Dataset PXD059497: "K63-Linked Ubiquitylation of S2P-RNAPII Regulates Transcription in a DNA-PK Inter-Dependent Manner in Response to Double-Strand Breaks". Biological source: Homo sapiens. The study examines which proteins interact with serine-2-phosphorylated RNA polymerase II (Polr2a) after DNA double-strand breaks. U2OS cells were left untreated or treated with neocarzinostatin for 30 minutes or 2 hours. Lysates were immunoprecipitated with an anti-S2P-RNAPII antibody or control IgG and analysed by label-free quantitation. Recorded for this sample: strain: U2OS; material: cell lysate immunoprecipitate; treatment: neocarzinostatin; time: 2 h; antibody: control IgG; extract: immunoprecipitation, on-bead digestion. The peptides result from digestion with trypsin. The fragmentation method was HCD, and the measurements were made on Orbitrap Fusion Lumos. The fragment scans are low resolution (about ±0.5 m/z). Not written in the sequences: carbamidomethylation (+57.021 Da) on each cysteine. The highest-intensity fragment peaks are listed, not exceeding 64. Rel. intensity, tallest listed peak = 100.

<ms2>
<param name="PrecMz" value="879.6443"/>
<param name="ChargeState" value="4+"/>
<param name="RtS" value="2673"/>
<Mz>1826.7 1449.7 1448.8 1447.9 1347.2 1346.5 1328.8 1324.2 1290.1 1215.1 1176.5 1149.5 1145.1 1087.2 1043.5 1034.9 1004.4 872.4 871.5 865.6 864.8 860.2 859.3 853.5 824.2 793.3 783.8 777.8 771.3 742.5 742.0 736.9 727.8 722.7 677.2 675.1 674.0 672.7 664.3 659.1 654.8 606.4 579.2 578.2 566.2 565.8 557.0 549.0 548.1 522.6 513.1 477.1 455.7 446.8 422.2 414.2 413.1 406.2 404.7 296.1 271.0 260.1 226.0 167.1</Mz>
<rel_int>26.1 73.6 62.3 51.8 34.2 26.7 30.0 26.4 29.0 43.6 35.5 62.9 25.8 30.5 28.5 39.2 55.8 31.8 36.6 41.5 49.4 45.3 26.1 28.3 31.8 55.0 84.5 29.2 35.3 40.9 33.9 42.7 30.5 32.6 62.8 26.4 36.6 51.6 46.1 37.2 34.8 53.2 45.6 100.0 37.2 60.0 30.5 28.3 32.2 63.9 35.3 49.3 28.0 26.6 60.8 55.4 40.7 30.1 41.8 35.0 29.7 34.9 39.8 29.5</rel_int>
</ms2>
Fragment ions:
mz,ion
406.2,y4
477.1,y5
578.2,y6
824.2,y8
1149.5,y11
1043.5,b9
522.6,b9++
565.8,b10++
672.7,b12++
736.9,b13++
1034.9,b17++
722.7,b18+++
1290.1,b22++
1346.5,b23++
226.0,b2-H2O
455.7,b8-H2O++
677.2,b5 or y7
793.3,y15++ or b14++
579.2,y6 isotope
Putative IDs:
1. ENNYRGHGDSVDQLCWHPSNPDLFVTASGDK: near certain, 99%
Mods: only the fixed ones
Calculated monoisotopic mass: 3514.5596 Da
Bonds covered: 12 of 30
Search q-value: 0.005
From protein: THO complex subunit 3 (THOC3, Q96J01)
Position in protein: 92-122
Species: Homo sapiens
Precursor neutral mass: 3514.548 Da
Stretches of unproven order: E1-D9, V11-D12, L14-H17, S19-N20, P21-D22, F24-V25, S28-K31